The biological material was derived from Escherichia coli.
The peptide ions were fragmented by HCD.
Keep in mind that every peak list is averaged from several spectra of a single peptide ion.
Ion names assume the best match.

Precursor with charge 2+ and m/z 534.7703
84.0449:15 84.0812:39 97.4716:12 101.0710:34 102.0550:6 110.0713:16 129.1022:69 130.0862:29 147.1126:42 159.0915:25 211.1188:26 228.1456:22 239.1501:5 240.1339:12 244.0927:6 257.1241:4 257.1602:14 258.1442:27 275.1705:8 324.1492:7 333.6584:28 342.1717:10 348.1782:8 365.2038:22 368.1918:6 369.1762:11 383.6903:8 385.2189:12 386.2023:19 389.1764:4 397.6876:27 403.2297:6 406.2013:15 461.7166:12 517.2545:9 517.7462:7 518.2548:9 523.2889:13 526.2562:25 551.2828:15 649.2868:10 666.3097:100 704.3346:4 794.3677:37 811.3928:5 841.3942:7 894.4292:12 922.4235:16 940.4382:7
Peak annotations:
147.1126 → y1 +K
275.1705 → y2 +Q
403.2297 → y3 +Q
518.2548 → y4 +D
704.3346 → y5 +W
841.3942 → y6 +H
228.1456 → b2 +AR
365.2038 → b3 +H
551.2828 → b4 +W
666.3097 → b5 +D
333.6584 → b5++
794.3677 → b6 +Q
397.6876 → b6++
922.4235 → b7 +Q
461.7166 → b7++
129.1022 → y1-H2O
130.0862 → y1-NH3
257.1602 → y2-H2O
258.1442 → y2-NH3
385.2189 → y3-H2O
386.2023 → y3-NH3
211.1188 → b2-NH3
348.1782 → b3-NH3
649.2868 → b5-NH3
389.1764 → b6-NH3++
523.2889 → a4
894.4292 → a7
526.2562 → prec-NH3++
244.0927 → DQ internal
257.1241 → QQ internal
324.1492 → HW internal
84.0449 → imm(Q-NH3)
84.0812 → imm(K-NH3)
101.0710 → imm(Q)
110.0713 → imm(H)
159.0915 → imm(W)
ID: ARHWDQQK (0.99)
Mods: none
Elemental formula: C46H69N17O13
Stretches of unproven order: A1-R2